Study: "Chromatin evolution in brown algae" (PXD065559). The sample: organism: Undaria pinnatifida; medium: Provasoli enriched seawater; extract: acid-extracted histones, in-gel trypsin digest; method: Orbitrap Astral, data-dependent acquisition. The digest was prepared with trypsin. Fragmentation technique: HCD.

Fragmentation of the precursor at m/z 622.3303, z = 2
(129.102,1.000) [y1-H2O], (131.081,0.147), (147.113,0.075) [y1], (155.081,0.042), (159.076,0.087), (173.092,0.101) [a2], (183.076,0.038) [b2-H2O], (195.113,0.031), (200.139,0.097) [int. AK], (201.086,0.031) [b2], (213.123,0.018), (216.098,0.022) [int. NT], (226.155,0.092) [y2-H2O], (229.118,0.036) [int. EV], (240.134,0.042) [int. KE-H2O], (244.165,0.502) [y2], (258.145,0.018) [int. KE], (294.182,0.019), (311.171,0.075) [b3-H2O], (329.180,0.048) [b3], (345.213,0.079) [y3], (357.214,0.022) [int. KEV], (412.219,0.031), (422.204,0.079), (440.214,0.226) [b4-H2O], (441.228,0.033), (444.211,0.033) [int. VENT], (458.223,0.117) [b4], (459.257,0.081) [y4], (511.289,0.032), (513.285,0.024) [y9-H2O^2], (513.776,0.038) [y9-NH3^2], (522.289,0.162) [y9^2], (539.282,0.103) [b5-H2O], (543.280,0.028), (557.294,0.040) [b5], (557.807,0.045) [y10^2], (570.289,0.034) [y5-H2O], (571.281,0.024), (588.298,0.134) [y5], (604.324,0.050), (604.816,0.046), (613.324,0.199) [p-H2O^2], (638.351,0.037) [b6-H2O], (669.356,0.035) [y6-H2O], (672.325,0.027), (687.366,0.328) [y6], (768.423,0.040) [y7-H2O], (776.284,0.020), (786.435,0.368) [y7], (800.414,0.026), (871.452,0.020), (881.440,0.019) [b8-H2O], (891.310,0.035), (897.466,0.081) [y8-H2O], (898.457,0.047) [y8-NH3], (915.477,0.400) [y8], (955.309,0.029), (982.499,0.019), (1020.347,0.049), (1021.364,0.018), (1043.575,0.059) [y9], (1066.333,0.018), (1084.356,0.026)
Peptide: EAKEVVENTPK - 99%
Mods: none; Elemental formula: C53H90N14O20; Cleavages seen: 10 of 10; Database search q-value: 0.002; Source protein: 50S ribosomal protein L12 (rpl12, A0A6B7II65); Residues: 92-102; Neutral mass: 1242.646 Da